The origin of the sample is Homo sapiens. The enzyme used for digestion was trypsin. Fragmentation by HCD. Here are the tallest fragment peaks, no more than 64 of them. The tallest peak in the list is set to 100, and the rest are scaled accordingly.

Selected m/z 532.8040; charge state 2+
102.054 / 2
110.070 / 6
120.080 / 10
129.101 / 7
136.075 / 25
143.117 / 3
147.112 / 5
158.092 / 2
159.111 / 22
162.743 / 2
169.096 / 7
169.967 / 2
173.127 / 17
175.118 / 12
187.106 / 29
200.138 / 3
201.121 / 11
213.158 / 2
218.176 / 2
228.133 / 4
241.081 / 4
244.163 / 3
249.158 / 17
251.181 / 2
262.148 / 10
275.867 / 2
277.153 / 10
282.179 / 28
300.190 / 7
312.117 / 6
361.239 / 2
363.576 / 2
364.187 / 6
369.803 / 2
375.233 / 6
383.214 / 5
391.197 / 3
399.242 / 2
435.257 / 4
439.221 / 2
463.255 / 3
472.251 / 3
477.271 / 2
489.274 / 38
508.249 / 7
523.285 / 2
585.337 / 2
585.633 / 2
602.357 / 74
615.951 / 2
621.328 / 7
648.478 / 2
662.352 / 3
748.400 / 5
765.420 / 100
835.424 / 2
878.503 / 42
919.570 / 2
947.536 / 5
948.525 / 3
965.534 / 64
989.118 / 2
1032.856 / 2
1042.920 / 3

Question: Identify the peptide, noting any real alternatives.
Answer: VSLYLNLSR
Posterior probability: 99%

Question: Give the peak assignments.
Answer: y6 (765.420); y5 (602.357); y8 (965.534); y7 (878.503); y4 (489.274); b2 (187.106); b3-H2O (282.179); imm(Y) (136.075); a2 (159.111); int. SL-CO (173.127); int. LY-CO (249.158); y1 (175.118); int. SL (201.121); int. LY (277.153); y2 (262.148); b3 (300.190); b2-H2O (169.096); int. SLY (364.187); y3 (375.233); y6++ (383.214); y6-NH3 (748.400); int. LN (228.133); a4 (435.257); y4-NH3 (472.251); int. YLN (391.197); b4 (463.255); int. LN-CO (200.138); int. SLYL (477.271); y5-NH3 (585.337); y1-NH3 (158.092)

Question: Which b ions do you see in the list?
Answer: b2, b3 and b4.

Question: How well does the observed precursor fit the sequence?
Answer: The computed m/z is 532.8086; the error is therefore -8.6 ppm.

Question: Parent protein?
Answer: Protein TANC1 (TANC1, Q9C0D5), residues 1336 to 1344.